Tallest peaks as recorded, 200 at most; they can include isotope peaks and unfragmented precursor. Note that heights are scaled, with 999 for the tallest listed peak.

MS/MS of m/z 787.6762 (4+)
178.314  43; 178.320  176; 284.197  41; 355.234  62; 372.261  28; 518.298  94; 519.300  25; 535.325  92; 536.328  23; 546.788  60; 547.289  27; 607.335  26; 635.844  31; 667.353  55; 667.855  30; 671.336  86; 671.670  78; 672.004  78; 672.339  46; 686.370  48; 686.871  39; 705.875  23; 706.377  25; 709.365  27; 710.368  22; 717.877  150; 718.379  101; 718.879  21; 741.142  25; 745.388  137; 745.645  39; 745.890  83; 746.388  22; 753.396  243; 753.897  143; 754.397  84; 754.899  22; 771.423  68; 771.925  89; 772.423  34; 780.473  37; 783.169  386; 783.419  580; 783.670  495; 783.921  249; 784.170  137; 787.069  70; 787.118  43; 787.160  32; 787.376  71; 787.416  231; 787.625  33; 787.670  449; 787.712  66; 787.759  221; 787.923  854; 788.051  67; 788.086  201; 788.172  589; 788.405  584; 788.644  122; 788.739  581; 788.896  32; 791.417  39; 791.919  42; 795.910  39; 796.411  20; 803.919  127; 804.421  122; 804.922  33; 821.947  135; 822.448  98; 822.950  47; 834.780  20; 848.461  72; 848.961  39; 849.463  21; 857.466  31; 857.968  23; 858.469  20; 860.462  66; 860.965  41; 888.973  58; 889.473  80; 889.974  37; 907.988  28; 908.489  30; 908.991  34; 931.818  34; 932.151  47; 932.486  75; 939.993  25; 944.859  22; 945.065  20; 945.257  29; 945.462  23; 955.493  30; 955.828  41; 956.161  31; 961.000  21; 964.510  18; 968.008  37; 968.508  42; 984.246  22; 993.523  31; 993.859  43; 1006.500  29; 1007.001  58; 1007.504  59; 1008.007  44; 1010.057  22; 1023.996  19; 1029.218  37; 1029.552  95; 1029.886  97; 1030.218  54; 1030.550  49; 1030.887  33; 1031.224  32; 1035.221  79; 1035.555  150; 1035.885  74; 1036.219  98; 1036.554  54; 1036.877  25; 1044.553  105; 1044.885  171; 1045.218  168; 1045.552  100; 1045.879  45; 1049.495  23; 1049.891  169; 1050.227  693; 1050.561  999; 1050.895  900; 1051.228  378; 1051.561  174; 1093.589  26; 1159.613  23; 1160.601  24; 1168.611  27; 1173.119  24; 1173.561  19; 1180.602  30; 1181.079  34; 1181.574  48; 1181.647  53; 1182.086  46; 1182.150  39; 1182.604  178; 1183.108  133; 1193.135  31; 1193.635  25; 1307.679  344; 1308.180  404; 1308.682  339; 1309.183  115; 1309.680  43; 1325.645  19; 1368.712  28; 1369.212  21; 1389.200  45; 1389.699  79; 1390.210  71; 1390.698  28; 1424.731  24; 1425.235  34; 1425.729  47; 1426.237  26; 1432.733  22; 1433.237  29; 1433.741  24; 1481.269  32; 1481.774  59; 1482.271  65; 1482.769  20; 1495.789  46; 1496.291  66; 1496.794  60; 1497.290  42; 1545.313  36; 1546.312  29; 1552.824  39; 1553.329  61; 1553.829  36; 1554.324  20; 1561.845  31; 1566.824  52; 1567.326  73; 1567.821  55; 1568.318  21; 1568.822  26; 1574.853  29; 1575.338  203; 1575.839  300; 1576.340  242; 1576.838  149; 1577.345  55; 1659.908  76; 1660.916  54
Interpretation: AVIAYEPVWAIGTGLTATPQQAQDVHAAIR
Conf.: 0.90
Alternatives: none found
Neutral mass: 3146.676 Da
Marked peaks: 667.353 y12 2+ | 717.877 y13 2+ | 753.396 y14 2+ | 803.919 y15 2+ | 860.462 y16 2+ | 888.973 y17 2+ | 968.008 y19 2+ | 931.818 y26 3+ | 1432.733 y27 2+ | 955.493 y27 3+ | 964.510 z9 | 546.788 z10 2+ | 745.388 z14 2+ | 795.910 z15 2+ | 1307.679 z25 2+ | 1389.200 z26 2+ | 1424.731 z27 2+ | 1481.269 z28 2+ | 284.197 b3 | 355.234 b4 | 518.298 b5 | 372.261 c4 | 535.325 c5 | 1659.908 c16 | 1495.789 c29 2+ | 709.365 y13-NH3 2+ | 783.169 precursor-H2O 4+ | 783.419 precursor-NH3 4+ | 787.670 precursor 4+ | 1049.891 precursor 3+ | 519.300 b5 iso1 | 536.328 c5 iso1 | 547.289 z10 2+ iso1 | 667.855 y12 2+ iso1 | 718.379 y13 2+ iso1 | 718.879 y13 2+ iso2 | 745.890 z14 2+ iso1 | 746.388 z14 2+ iso2 | 753.897 y14 2+ iso1 | 754.397 y14 2+ iso2 | 754.899 y14 2+ iso3 | 783.670 precursor-NH3 4+ iso1 | 783.921 precursor-NH3 4+ iso2 | 784.170 precursor-NH3 4+ iso3 | 787.923 precursor 4+ iso1 | 788.172 precursor 4+ iso2 | 796.411 z15 2+ iso1 | 804.421 y15 2+ iso1 | 804.922 y15 2+ iso2 | 860.965 y16 2+ iso1 | 889.473 y17 2+ iso1 | 889.974 y17 2+ iso2 | 932.151 y26 3+ iso1 | 932.486 y26 3+ iso2 | 955.828 y27 3+ iso1 | 956.161 y27 3+ iso2 | 968.508 y19 2+ iso1 | 1308.180 z25 2+ iso1 | 1308.682 z25 2+ iso2 | 1309.183 z25 2+ iso3 | 1389.699 z26 2+ iso1 | 1390.210 z26 2+ iso2 | 1425.235 z27 2+ iso1 | 1425.729 z27 2+ iso2 | 1426.237 z27 2+ iso3 | 1433.237 y27 2+ iso1 | 1433.741 y27 2+ iso2 | 1481.774 z28 2+ iso1 | 1482.271 z28 2+ iso2 | 1482.769 z28 2+ iso3 | 1496.291 c29 2+ iso1 | 1496.794 c29 2+ iso2 | 1497.290 c29 2+ iso3 | 1660.916 c16 iso1

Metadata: Recorded for this sample: organism: Homo sapiens; method: Orbitrap Fusion Lumos, trypsin digest, EThcD. Protease: trypsin. MS2 fragmentation method: EThcD.